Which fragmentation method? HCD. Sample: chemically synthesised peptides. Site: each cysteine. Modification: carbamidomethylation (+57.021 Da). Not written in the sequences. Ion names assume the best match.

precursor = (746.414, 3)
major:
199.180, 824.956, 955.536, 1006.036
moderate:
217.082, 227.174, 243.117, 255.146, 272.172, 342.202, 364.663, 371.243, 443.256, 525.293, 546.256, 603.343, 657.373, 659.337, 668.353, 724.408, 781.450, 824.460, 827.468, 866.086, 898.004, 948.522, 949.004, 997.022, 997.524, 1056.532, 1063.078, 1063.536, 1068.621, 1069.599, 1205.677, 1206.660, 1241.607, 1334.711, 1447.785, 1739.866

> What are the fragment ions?
m/z 272.172: y2 +PR
m/z 371.243: y3 +V
m/z 657.373: y6 +SQA
m/z 827.468: y8 +GL
m/z 955.536: y9 +Q
m/z 1068.621: y10 +L
m/z 1205.677: y11 +H
m/z 603.343: y11^2
m/z 1334.711: y12 +E
m/z 1447.785: y13 +I
m/z 724.408: y13^2
m/z 824.460: y15^2 +SL
m/z 898.004: y16^2 +F
m/z 948.522: y17^2 +T
m/z 1006.036: y18^2 +D
m/z 227.174: b2 +LI
m/z 342.202: b3 +D
m/z 443.256: b4 +T
m/z 255.146: y2-17
m/z 997.022: y18-18^2
m/z 997.524: y18-17^2
m/z 659.337: b6-18
m/z 199.180: a2
m/z 217.082: internal DT
m/z 824.956: y15^2 M+1

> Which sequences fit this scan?
LIDTFSLIEHLQGLSQAVPR [confident, 99%]